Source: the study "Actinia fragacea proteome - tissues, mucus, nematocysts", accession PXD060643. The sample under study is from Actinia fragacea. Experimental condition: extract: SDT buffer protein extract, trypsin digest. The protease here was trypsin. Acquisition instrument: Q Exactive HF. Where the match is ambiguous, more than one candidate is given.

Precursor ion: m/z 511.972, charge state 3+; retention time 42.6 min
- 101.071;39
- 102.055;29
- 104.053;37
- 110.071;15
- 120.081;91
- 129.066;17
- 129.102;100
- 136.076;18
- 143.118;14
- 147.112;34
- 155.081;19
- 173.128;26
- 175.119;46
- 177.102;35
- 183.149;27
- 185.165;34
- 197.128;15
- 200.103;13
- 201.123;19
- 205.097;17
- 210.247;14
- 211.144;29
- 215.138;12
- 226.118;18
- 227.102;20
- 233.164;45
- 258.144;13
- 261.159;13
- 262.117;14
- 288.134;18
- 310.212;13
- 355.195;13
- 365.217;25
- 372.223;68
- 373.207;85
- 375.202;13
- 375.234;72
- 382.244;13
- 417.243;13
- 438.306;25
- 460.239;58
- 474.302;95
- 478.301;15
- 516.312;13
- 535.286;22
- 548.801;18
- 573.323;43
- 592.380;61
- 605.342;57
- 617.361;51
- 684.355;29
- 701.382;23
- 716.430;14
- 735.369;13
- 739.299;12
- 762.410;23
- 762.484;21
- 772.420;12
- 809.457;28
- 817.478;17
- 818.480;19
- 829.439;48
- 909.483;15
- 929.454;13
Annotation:
mz,ion
147.112,y1+ +K
373.207,y3+ +PE
460.239,y4+ +S
573.323,y5+ +L
701.382,y6+ +Q
772.420,y7+ +A
829.439,y8+ +G
548.801,y11++ +PGL
605.342,y12++ +L
438.306,b4+
592.380,b6+ +PG
762.484,b8+ +LG
129.102,y1-H2O+
258.144,y2-H2O+
355.195,y3-H2O+
684.355,y6-NH3+
211.144,b2-NH3+
310.212,int. VPL
365.217,int. PLPG
478.301,int. PLPGL
101.071,imm. Q
102.055,imm. E
Interpretation: KVPLPGLGAQLSPEK, 0.99
Modified residues: none
Formula: C70H120N18O20
Calculated mass: 1532.8926 Da
Intensity explained: 42%
Cleavages seen: 10 of 14
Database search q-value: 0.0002
Protein: Coiled-coil domain-containing protein CG32809-like isoform X1 (LOC116302944, A0A6P8IPC6)
Measured neutral mass: 1532.894 Da
Order taken from the database: K1-P3, P5-G6, P13-E14